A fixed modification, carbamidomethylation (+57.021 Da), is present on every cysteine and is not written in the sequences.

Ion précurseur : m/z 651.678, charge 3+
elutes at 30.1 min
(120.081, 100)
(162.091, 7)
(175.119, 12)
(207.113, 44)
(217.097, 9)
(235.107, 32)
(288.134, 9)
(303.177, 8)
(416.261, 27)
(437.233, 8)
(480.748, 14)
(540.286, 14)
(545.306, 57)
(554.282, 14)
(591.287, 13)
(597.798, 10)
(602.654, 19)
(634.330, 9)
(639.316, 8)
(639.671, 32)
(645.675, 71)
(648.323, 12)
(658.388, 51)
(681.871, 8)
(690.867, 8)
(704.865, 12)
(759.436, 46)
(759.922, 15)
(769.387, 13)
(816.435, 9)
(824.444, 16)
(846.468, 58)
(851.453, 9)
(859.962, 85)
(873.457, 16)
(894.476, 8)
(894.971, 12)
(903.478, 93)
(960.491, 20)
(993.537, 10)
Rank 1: FSAERPKGSFSTLEIQR
Confidence: secure
Modified residues: none; Calculated monoisotopic mass: 1952.0116 Da; Intensity explained: 93%; Backbone bonds with an ion: 15 of 16; Precursor neutral mass: 1952.012 Da
Fragment annotation: immonium F 120.081, y16 2+ 903.478, y15 2+ 859.962, p-H2O 3+ 645.675, y7 846.468, y4 545.306, y5 658.388, y6 759.436, a2 207.113, b2 235.107, y3 416.261, b9 960.491, y16 3+ 602.654, b8 873.457, y14 2+ 824.444, y13 2+ 759.922, b10 2+ 554.282, b9 2+ 480.748, b5 591.287, b14 2+ 769.387, b13 2+ 704.865, y1 175.119, y16-NH3 2+ 894.971, b12 2+ 648.323, y8 993.537, b11 2+ 597.798, b7 816.435, b3-H2O 288.134, y15-NH3 2+ 851.453, b2-H2O 217.097, y12 2+ 681.871, y16-H2O 2+ 894.476, b8 2+ 437.233, b12-H2O 2+ 639.316, y2 303.177

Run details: Sample details: run type: standard. MS2 fragmentation method: HCD. Source: synthetic peptides.